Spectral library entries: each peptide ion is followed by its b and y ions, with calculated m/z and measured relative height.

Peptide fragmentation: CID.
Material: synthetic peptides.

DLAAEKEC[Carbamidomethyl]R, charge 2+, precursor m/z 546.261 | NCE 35
175.119=0.07 (y1)
229.118=0.11 (b2)
296.647=0.02 (y4++)
300.155=0.09 (b3)
314.669=0.01 (b6++)
335.150=0.33 (y2)
361.169=0.05 (y5++)
371.193=0.05 (b4)
379.190=0.03 (b7++)
396.687=0.15 (y6++)
432.206=0.71 (y7++)
459.205=0.06 (b8++)
464.192=0.22 (y3)
488.748=1.00 (y8++)
500.235=0.14 (b5)
592.287=0.23 (y4)
628.330=0.04 (b6)
721.330=0.23 (y5)
757.373=0.76 (b7)
792.367=0.24 (y6)
863.404=0.16 (y7)
917.403=0.03 (b8)

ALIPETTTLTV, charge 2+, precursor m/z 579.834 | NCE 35
185.128=0.06 (b2)
219.134=0.15 (y2)
298.213=0.32 (b3)
332.218=0.02 (y3)
395.265=0.02 (b4)
433.266=0.05 (y4)
524.308=0.12 (b5)
534.313=0.21 (y5)
625.356=0.12 (b6)
635.361=0.10 (y6)
726.403=0.05 (b7)
764.404=0.01 (y7)
827.451=0.05 (b8)
861.456=1.00 (y8)
940.535=0.24 (b9)
1041.583=0.11 (b10)

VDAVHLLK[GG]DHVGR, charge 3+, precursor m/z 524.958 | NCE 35
175.119=0.02 (y1)
215.103=0.20 (b2)
232.140=0.10 (y2)
234.638=0.10 (y4++)
286.140=0.27 (b3)
292.151=0.01 (y5++)
331.209=0.12 (y3)
374.721=0.01 (b7++)
385.208=0.07 (b4)
413.220=0.17 (y6++)
468.268=0.26 (y4)
469.762=0.35 (y7++)
495.790=0.06 (b8++)
553.304=0.02 (b9++)
583.295=0.16 (y5)
594.833=1.00 (y9++)
621.833=0.09 (b10++)
635.351=0.11 (b6)
644.368=0.23 (y10++)
671.367=0.10 (b11++)
679.886=0.41 (y11++)
699.878=0.04 (b12++)
737.400=0.42 (y12++)
748.435=0.06 (b7)
825.433=0.07 (y6)
938.517=0.09 (y7)
1051.601=0.04 (y8)
1105.600=0.02 (b9)

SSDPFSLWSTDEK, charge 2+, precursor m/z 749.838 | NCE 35
276.155=0.06 (y2)
290.098=0.05 (b3)
387.151=0.01 (b4)
391.182=0.05 (y3)
492.230=0.09 (y4)
534.219=0.12 (b5)
556.767=0.01 (y9++)
579.262=0.47 (y5)
605.293=1.00 (y10++)
621.251=0.10 (b6)
662.806=0.48 (y11++)
706.322=0.02 (y12++)
734.336=0.43 (b7)
765.341=0.68 (y6)
878.425=0.18 (y7)
920.415=0.38 (b8)
965.457=0.29 (y8)
1007.447=0.06 (b9)
1108.495=0.04 (b10)
1112.526=0.06 (y9)
1209.579=0.38 (y10)
1223.521=0.08 (b11)
1324.606=0.07 (y11)
1352.564=0.03 (b12)

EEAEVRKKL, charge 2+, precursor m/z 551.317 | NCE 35
260.197=0.16 (y2)
322.234=0.06 (y5++)
388.292=0.03 (y3)
422.274=0.34 (y7++)
485.769=1.00 (b8++)
486.795=0.16 (y8++)
544.393=0.12 (y4)
643.461=0.16 (y5)
714.342=0.03 (b6)
772.504=0.09 (y6)
842.437=0.19 (b7)
843.541=0.19 (y7)

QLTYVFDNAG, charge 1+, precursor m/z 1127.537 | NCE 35
506.261=0.15 (b4)
523.215=0.15 (y5)
605.329=0.32 (b5)
622.283=0.18 (y6)
752.398=0.12 (b6)
785.346=0.15 (y7)
867.425=0.29 (b7)
886.394=0.21 (y8)
981.468=0.38 (b8)
999.478=0.06 (y9)
1052.505=1.00 (b9)

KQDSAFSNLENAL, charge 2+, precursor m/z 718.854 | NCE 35
317.182=0.02 (y3)
372.188=0.02 (b3)
439.704=0.01 (b8++)
446.225=0.03 (y4)
459.220=0.02 (b4)
530.257=0.10 (b5)
559.309=0.04 (y5)
560.767=0.02 (b10++)
617.789=0.11 (b11++)
653.307=1.00 (b12++)
673.352=0.05 (y6)
677.325=0.19 (b6)
760.384=0.11 (y7)
764.357=0.07 (b7)
878.400=0.07 (b8)
907.452=0.07 (y8)
978.489=0.03 (y9)
991.484=0.13 (b9)
1065.521=0.01 (y10)
1120.527=0.15 (b10)
1180.548=0.02 (y11)
1234.570=0.04 (b11)

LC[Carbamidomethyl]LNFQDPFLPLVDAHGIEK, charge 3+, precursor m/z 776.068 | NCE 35
274.122=0.10 (b2)
387.206=0.04 (b3)
446.261=0.02 (y4)
501.249=0.04 (b4)
539.798=0.24 (y10++)
583.320=0.02 (y5)
596.340=0.05 (y11++)
648.317=0.05 (b5)
654.357=0.02 (y6)
718.401=0.34 (y13++)
769.384=0.03 (y7)
839.944=0.23 (y15++)
868.452=0.04 (y8)
891.403=0.06 (b7)
913.478=0.32 (y16++)
970.499=0.60 (y17++)
981.536=0.01 (y9)
1027.041=1.00 (y18++)
1078.589=0.25 (y10)
1090.546=0.02 (b19++)
1107.057=0.02 (y19++)
1135.524=0.06 (b9)
1248.608=0.06 (b10)
1435.794=0.03 (y13)

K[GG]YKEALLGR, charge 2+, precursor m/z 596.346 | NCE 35
175.119=0.03 (y1)
229.658=0.01 (y4++)
232.140=0.14 (y2)
332.177=0.02 (b4++)
345.224=0.19 (y3)
367.695=0.01 (b5++)
393.745=0.02 (y7++)
406.208=0.29 (b2)
458.309=0.18 (y4)
475.277=0.07 (y8++)
480.779=0.03 (b7++)
509.290=0.06 (b8++)
529.346=0.51 (y5)
534.303=0.11 (b3)
658.388=0.62 (y6)
663.346=0.12 (b4)
734.383=0.07 (b5)
786.483=1.00 (y7)
847.467=0.14 (b6)
949.547=0.21 (y8)
960.551=0.16 (b7)
1017.573=0.09 (b8)

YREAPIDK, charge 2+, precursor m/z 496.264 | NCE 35
147.113=0.07 (y1)
260.629=0.02 (b4++)
262.140=0.31 (y2)
309.156=0.10 (b5++)
320.172=0.06 (b2)
365.698=0.02 (b6++)
375.224=0.03 (y3)
414.732=0.03 (y7++)
423.211=0.05 (b7++)
449.214=0.12 (b3)
472.277=0.18 (y4)
520.251=0.29 (b4)
543.314=0.10 (y5)
617.304=0.05 (b5)
672.356=0.09 (y6)
730.388=0.91 (b6)
828.457=0.02 (y7)
845.415=1.00 (b7)

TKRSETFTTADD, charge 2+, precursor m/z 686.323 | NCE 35
249.072=0.04 (y2)
421.157=0.02 (y4)
476.248=0.02 (b8++)
522.204=0.07 (y5)
526.772=0.09 (b9++)
562.291=0.24 (b10++)
571.752=0.03 (y10++)
602.326=0.05 (b5)
619.804=1.00 (b11++)
669.273=0.20 (y6)
703.373=0.04 (b6)
770.320=0.01 (y7)
850.442=0.10 (b7)
951.489=0.05 (b8)
1052.537=0.02 (b9)
1123.574=0.02 (b10)
1142.496=0.02 (y10)

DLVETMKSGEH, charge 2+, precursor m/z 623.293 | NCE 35
229.118=0.40 (b2)
285.119=0.02 (y2)
328.187=0.19 (b3)
342.141=0.09 (y3)
344.658=0.04 (y6++)
395.182=0.09 (y7++)
409.210=0.04 (b7++)
429.173=0.32 (y4)
452.726=0.02 (b8++)
457.229=0.12 (b4)
459.703=0.28 (y8++)
481.237=0.04 (b9++)
509.237=1.00 (y9++)
545.758=0.07 (b10++)
557.268=0.44 (y5)
558.277=0.23 (b5)
565.779=0.60 (y10++)
688.308=0.44 (y6)
689.317=0.18 (b6)
789.356=0.86 (y7)
817.412=0.05 (b7)
904.444=0.09 (b8)
918.399=0.98 (y8)
961.466=0.02 (b9)
1017.467=0.26 (y9)
1090.509=0.44 (b10)

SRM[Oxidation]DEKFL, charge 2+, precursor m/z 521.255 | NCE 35
244.140=0.02 (b2)
279.170=0.35 (y2)
382.174=0.06 (b6++)
391.176=0.02 (b3)
407.265=0.07 (y3)
455.708=1.00 (b7++)
477.739=0.04 (y7++)
506.203=0.47 (b4)
536.308=0.17 (y4)
635.245=0.18 (b5)
651.335=0.02 (y5)
763.340=0.57 (b6)
798.370=0.01 (y6)